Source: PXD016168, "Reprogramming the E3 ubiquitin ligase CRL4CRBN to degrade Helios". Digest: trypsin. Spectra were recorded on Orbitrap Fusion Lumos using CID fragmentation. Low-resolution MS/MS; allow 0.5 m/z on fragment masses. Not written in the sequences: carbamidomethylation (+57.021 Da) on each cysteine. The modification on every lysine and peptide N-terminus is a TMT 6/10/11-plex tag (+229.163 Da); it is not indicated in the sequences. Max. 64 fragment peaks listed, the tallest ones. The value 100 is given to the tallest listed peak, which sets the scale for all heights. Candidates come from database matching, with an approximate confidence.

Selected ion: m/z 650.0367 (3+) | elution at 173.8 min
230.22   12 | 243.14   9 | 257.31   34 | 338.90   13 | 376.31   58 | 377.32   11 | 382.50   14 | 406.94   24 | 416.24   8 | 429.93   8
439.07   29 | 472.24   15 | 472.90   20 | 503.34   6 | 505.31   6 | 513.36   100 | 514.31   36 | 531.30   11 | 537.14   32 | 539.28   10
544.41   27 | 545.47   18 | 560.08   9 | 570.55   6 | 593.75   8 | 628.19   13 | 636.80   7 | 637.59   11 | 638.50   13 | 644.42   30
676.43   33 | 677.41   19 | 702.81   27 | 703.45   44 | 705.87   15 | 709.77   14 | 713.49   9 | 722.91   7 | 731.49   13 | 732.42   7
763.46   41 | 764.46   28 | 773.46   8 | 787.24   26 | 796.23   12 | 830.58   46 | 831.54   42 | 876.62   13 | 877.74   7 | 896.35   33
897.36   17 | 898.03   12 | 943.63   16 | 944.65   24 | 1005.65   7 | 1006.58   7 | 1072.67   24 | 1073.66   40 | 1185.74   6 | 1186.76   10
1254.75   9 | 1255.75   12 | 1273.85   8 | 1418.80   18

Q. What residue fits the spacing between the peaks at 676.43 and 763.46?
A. It works out to 87.03, which fits serine (S) (residue mass 87.03).

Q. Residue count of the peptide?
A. Length: 12 residues.

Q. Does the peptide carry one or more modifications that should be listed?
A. No modifications to list.

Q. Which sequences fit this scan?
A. WDVTVLELSYHK [99%]

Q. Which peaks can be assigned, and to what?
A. y2++ = 257.31, y3++ = 338.90, y1 = 376.31, y1 M+1 = 377.32, y4++ = 382.50, b1 = 416.24, y5++ = 439.07, b6++ = 472.24, y2 = 513.36, y2 M+1 = 514.31, b2 = 531.30, b7++ = 537.14, y7++ = 560.08, b8++ = 593.75, b9++ = 636.80, prec-H2O+++ = 644.42, y3 = 676.43, a4 = 703.45, y10++ or b10-H2O++ = 709.77, b4-H2O = 713.49, b4 = 731.49, b4 M+1 = 732.42, y4 = 763.46, b11++ = 787.24, b5 = 830.58, y5 = 876.62, y5 M+1 = 877.74, b6 = 943.63, y6 = 1005.65, b7 = 1072.67, b8 = 1185.74, b9-H2O = 1254.75

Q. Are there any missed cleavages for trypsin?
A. Zero missed sites.

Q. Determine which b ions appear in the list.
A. b1, b2, b4, b5, b6, b7, b8, b9 and b11.

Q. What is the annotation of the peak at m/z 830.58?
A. m/z 830.58, ion b5, the first 5 residues (WDVTV), charge 1+.

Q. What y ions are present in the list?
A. y1, y2, y3, y4, y5, y6 and y7.